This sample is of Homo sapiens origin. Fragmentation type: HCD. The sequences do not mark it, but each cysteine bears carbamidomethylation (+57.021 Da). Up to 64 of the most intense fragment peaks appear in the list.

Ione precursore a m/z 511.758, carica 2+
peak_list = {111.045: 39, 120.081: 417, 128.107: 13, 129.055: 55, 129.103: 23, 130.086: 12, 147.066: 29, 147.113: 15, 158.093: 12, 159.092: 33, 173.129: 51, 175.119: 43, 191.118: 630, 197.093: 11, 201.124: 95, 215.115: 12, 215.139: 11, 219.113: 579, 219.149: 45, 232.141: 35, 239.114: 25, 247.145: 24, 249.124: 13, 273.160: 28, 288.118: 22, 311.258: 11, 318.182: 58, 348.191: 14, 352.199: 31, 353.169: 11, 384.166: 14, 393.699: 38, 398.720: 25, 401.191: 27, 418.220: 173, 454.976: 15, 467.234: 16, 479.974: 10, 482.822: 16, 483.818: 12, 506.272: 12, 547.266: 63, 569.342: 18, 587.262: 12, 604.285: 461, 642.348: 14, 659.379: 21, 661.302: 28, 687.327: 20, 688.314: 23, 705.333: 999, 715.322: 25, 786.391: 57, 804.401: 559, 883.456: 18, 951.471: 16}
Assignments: 705.333 (y6), 191.118 (a2), 219.113 (b2), 804.401 (y7), 604.285 (y5), 120.081 (immonium F), 418.220 (y3), 201.124 (internal VT), 547.266 (y4), 318.182 (b3), 786.391 (y7-H2O), 173.129 (internal VT-CO), 219.149 (internal FV-CO), 175.119 (y1), 393.699 (y7-H2O^2), 232.141 (y2), 159.092 (immonium W), 401.191 (y3-NH3), 247.145 (internal FV), 288.118 (internal TGE), 687.327 (y6-H2O), 467.234 (y8-H2O^2), 951.471 (y8), 348.191 (internal FVT), 215.115 (y2-NH3), 158.093 (y1-NH3), 587.262 (y5-NH3), 353.169 (y6^2)
Rank 1: AFVTGEWGR, 99%
Chemical formula: C47H67N13O13
Monoisotopic mass: 1021.4981 Da
Bonds covered: 8 of 8
Protein match: Peroxiredoxin-5, mitochondrial (PRDX5, P30044)
Location: 131-139
Neutral mass: 1021.501 Da
Residues whose order the peaks leave open: none